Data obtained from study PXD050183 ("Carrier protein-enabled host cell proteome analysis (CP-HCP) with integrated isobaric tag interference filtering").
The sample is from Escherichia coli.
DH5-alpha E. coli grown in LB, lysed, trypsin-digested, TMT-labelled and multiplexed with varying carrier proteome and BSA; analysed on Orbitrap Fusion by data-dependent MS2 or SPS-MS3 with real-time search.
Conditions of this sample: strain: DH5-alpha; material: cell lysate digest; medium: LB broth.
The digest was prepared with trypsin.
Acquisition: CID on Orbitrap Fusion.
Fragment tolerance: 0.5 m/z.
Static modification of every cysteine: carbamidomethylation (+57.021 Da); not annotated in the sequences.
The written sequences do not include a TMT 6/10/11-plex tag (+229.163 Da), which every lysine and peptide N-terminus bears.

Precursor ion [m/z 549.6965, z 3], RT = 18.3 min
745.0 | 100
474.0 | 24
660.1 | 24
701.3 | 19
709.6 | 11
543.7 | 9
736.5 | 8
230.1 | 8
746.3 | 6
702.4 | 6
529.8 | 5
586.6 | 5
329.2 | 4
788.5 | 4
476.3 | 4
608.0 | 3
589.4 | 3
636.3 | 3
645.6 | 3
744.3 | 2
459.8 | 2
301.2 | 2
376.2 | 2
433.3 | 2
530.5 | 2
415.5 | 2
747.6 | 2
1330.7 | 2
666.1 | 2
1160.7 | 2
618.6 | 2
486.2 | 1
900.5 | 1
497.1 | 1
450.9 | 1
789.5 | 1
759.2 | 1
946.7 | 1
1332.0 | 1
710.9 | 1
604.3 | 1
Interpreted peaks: y(1) +K (376.2), y(2) +G (433.3), y(4) +GN (604.3), y(5) +P (701.3), y(6)²⁺ +K (529.8), y(7)²⁺ +I (586.6), y(8)²⁺ +F (660.1), b(1) +V (329.2), b(2) +F (476.3), b(3) +I (589.4), b(4) +K (946.7), b(4)²⁺ (474.0), b(7)²⁺ +PGN (608.0), b(8)²⁺ +G (636.3), a(1) (301.2), precursor-H2O³⁺ (543.7), y(5) iso1 (702.4)
Best match: VFIKPGNGK (confidence 99%)
Modified residues: only the fixed ones
Calculated monoisotopic mass: 1646.0488 Da
Precursor mass error: +11.4 ppm
Intensity explained: 41%
Cleavages seen: 7 of 8
Species: Escherichia coli
Precursor neutral mass: 1646.068 Da
Residues the ladder does not order: G6-N7